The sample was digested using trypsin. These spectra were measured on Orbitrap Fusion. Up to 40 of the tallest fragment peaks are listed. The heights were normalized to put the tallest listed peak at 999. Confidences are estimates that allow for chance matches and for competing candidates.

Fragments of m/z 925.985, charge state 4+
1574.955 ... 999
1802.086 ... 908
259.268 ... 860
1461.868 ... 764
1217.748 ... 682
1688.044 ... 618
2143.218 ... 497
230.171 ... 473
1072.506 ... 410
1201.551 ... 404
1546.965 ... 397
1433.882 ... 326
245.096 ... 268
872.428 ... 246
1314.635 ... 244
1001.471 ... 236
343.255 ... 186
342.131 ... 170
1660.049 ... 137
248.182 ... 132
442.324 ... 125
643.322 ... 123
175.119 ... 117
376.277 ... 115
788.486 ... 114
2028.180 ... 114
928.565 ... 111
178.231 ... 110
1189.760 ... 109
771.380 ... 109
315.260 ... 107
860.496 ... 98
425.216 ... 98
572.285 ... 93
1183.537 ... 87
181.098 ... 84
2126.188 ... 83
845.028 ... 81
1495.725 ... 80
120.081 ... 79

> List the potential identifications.
[TMT6plex]-IVTSTEK[TMT6plex]PFLINPEDPM[Oxidation]IEAETQAFSYR, 99%

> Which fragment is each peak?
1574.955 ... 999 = b10+
1802.086 ... 908 = b12+
259.268 ... 860 = ?
1461.868 ... 764 = b9+
1217.748 ... 682 = b7+
1688.044 ... 618 = b11+
2143.218 ... 497 = b15+
230.171 ... 473 = whole tag
1072.506 ... 410 = y9+
1201.551 ... 404 = y10+
1546.965 ... 397 = a10+
1433.882 ... 326 = a9+
245.096 ... 268 = int(PM[Oxidation])
872.428 ... 246 = y7+
1314.635 ... 244 = y11+
1001.471 ... 236 = y8+
343.255 ... 186 = b1+
342.131 ... 170 = int(PED)
1660.049 ... 137 = a11+
248.182 ... 132 = ?
442.324 ... 125 = b2+
643.322 ... 123 = y5+
175.119 ... 117 = y1+
376.277 ... 115 = ?
788.486 ... 114 = ?
2028.180 ... 114 = b14+
928.565 ... 111 = ?
178.231 ... 110 = ?
1189.760 ... 109 = a7+
771.380 ... 109 = y6+
315.260 ... 107 = a1+
860.496 ... 98 = b6+
425.216 ... 98 = y3+
572.285 ... 93 = y4+
1183.537 ... 87 = y10-H2O+
181.098 ... 84 = ?
2126.188 ... 83 = b15-NH3+
845.028 ... 81 = ?
1495.725 ... 80 = ?
120.081 ... 79 = imm(F)

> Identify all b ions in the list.
b1, b2, b6, b7, b9, b10, b11, b12, b14 and b15.

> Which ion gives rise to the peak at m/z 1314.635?
The ion observed at m/z 1314.635 is y11+. It represents the last 11 residues (IEAETQAFSYR), charge 1+.